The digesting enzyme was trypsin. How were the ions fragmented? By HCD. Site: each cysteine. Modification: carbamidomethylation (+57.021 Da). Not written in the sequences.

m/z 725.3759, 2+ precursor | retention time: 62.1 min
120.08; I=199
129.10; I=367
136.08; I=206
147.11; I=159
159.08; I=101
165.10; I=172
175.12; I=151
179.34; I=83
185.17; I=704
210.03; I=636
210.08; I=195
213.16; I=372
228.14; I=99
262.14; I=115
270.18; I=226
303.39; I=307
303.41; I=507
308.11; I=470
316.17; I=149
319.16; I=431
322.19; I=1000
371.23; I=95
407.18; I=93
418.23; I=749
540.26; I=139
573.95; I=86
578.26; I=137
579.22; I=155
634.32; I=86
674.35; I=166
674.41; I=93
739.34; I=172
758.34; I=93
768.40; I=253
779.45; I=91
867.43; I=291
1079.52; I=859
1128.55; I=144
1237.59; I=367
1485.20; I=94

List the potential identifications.
VIGTPDKTNSDFR [0.99]

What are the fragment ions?
120.08,F immonium
159.08,GT internal
175.12,y1+
185.17,a2+
213.16,b2+
270.18,b3+
322.19,y2+
371.23,b4+
540.26,y9++
739.34,y6+
867.43,y7+
1079.52,y9+
1128.55,b11+
1237.59,y11+